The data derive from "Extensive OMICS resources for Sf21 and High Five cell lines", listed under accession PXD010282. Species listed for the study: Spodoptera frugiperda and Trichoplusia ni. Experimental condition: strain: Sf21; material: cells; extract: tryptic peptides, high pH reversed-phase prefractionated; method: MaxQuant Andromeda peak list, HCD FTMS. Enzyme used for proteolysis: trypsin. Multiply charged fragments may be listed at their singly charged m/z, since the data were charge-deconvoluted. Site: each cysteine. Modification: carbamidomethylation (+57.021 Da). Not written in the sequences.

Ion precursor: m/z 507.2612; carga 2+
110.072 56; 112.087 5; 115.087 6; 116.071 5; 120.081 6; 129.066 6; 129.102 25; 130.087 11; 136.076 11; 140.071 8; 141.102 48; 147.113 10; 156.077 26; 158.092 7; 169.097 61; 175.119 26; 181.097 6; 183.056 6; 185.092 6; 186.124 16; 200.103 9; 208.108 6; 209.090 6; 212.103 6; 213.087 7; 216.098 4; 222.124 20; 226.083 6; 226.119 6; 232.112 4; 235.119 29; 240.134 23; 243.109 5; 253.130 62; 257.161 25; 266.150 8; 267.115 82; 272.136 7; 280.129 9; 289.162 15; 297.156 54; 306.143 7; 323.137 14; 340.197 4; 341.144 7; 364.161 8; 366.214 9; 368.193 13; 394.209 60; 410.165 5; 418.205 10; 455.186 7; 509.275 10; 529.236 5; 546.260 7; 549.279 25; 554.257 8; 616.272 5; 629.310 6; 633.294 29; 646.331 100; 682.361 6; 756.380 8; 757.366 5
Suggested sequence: APAQPPAQPH [confident, 99%]
PTMs: none
Elemental formula: C45H68N14O13
Calculated monoisotopic mass: 1012.5090 Da
Precursor error: -1.2 ppm
Observed mass: 1012.508 Da
Stretches of unproven order: A1-P2, P6-Q8
Fragment assignments: 156.077 = y(1); 253.130 = y(2); 549.279 = y(5); 646.331 = y(6); 169.097 = b(2); 240.134 = b(3); 368.193 = b(4); 235.119 = y(2)-H2O; 364.161 = y(3)-NH3; 629.310 = y(6)-NH3; 757.366 = y(7)-NH3; 222.124 = b(3)-H2O; 141.102 = a(2); 340.197 = a(4); 200.103 = internal-AQ; 226.119 = internal-QP; 266.150 = internal-PPA; 297.156 = internal-PAQ; 394.209 = internal-PAQP; 110.072 = immonium H